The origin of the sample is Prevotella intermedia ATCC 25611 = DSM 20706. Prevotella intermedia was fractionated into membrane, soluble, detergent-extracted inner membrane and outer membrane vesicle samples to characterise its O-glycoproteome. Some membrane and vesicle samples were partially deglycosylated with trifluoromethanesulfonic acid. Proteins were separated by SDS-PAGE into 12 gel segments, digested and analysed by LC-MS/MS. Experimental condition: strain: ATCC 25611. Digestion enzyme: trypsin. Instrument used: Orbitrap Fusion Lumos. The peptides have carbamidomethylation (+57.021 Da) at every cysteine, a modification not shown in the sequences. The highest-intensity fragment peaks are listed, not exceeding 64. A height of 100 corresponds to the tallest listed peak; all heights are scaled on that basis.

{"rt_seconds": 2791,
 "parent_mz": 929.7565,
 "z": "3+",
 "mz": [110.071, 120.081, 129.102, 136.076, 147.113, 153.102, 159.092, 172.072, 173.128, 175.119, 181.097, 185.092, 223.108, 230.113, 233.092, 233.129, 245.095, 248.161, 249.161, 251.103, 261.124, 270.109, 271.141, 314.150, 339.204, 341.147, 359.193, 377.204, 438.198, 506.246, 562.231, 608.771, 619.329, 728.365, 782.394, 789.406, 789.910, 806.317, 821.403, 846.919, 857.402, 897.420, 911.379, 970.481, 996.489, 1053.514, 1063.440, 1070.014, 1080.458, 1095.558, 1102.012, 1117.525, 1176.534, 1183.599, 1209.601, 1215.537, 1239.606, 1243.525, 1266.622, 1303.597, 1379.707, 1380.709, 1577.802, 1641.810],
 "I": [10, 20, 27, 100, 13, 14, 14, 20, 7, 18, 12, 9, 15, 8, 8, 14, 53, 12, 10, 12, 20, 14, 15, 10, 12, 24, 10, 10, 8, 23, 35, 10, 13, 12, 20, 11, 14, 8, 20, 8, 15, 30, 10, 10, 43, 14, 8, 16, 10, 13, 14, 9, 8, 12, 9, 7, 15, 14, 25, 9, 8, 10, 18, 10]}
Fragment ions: 136.076 is immonium Y, 562.231 is int PYWD, 341.147 is b4, 821.403 is y12(2+), 1577.802 is y12-CH4SO, 175.119 is y1, 1070.014 is y16-CH4SO(2+), 857.402 is y6, 1239.606 is y9-CH4SO, 1243.525 is b11, 1102.012 is y16(2+), 159.092 is immonium W, 789.910 is y12-CH4SO(2+)+i, 270.109 is b3, 339.204 is int PLQ, 728.365 is y5, 789.406 is y12-CH4SO(2+), 970.481 is y7, 110.071 is immonium H, 1641.810 is y12, 1303.597 is y9, 1117.525 is y8, 230.113 is int GTA, 438.198 is b5, 806.317 is int PM(+15.99)PYWD, 1215.537 is y18-NH3(2+)
Peptide call: (-17.03)-QGTAPM(+15.99)PYWDPLQWM(+15.99)IEQCHKR (near certain)
Precursor error: +2.6 ppm | Share of listed intensity explained: 43% | Backbone bonds with an ion: 12 of 21 | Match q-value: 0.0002 | Observed mass: 2786.248 Da | Order not shown by the fragments: Q1-T3, P7-D10, L12-Q13, Q18-K21
Likely also present: YSTQDNEKNYYLGNVVDYIEETK (3+, m/z 929.10): 147.113 is y1, 248.161 is y2, 251.103 is b2, 377.204 is y3, 506.246 is y4, 619.329 is y5, 782.394 is y6, 897.420 is y7, 996.489 is y8, 1080.458 is b9, 1095.558 is y9, 1209.601 is y10, 1266.622 is y11, 1379.707 is y12